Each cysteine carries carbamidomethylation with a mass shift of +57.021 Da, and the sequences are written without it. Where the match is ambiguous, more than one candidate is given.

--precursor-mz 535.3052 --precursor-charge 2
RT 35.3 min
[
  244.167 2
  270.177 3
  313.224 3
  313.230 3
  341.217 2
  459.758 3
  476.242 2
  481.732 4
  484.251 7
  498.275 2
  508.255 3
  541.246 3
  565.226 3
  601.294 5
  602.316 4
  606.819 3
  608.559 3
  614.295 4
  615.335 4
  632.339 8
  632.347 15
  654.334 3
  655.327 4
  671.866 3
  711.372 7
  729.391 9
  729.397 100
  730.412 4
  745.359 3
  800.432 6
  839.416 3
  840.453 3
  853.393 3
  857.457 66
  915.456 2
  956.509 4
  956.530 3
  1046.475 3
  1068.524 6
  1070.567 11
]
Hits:
  LVGAPPMSLGK, 0.99
Molecular formula: C48H84N12O13S | Calculated monoisotopic mass: 1068.6002 Da | Mass error: -4.0 ppm | Intensity explained: 62% | Backbone bonds with an ion: 5 of 10
Peak labels:
[
  244.167 2 ?
  270.177 3 b3
  313.224 3 a4
  313.230 3 ?
  341.217 2 b4
  459.758 3 ?
  476.242 2 ?
  481.732 4 ?
  484.251 7 ?
  498.275 2 ?
  508.255 3 ?
  541.246 3 ?
  565.226 3 ?
  601.294 5 ?
  602.316 4 ?
  606.819 3 ?
  608.559 3 ?
  614.295 4 ?
  615.335 4 ?
  632.339 8 ?
  632.347 15 y6
  654.334 3 ?
  655.327 4 ?
  671.866 3 ?
  711.372 7 y7-H2O
  729.391 9 ?
  729.397 100 y7
  730.412 4 ?
  745.359 3 ?
  800.432 6 y8
  839.416 3 ?
  840.453 3 ?
  853.393 3 ?
  857.457 66 y9
  915.456 2 ?
  956.509 4 ?
  956.530 3 y10
  1046.475 3 ?
  1068.524 6 ?
  1070.567 11 ?
]

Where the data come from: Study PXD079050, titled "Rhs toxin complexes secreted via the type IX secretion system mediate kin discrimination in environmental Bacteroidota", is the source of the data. The sample is from Chryseobacterium nematophagum. Conditions of this sample: material: culture supernatant (secreted proteins); time: overnight culture; extract: TCA precipitation. The digest was prepared with trypsin. These spectra were measured on timsTOF HT.